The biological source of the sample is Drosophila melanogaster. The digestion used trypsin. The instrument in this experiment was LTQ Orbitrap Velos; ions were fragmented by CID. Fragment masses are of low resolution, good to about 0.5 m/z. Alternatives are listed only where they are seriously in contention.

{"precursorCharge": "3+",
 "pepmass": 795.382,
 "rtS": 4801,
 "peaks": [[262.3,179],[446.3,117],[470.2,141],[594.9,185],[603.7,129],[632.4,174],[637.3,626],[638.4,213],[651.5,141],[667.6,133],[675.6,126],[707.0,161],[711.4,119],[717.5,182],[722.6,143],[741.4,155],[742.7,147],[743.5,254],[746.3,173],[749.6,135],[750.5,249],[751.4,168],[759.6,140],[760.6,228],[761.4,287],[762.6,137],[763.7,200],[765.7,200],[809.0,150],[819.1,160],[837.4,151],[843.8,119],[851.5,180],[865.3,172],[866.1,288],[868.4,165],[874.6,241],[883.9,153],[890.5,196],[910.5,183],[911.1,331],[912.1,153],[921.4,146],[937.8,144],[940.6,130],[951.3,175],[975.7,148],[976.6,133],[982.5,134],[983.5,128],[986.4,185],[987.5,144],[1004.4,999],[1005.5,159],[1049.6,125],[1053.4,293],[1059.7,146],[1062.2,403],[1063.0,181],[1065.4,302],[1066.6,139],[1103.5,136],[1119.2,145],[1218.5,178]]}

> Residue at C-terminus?
R, that is, arginine.

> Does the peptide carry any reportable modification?
No, none.

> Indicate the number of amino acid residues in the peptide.
The peptide is 21 residues long.

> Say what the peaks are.
y2	262.3
y5	637.3
y6	750.5
y7	837.4
y8	951.3
y9	1065.4
y17^2	975.7
y20^2	1119.2
b9	982.5
b11^2	603.7
b13^2	717.5
b16^2	874.6
b19^2	1062.2
b11-H2O^2	594.9
b18^2 or y18^2	1004.4
y5 iso1	638.4
y9 iso1	1066.6

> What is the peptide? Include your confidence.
{"FTEGPHEALHSLNNSLPYDSR": "99%"}

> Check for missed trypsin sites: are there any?
Missed sites: 0.

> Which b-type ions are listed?
b9, b11, b13, b16 and b19.

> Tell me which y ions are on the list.
y2, y5, y6, y7, y8, y9, y17 and y20.

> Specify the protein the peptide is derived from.
SD07650p (Argl, Q960C6), residues 50 to 70; number of other genes with the same peptide: 2.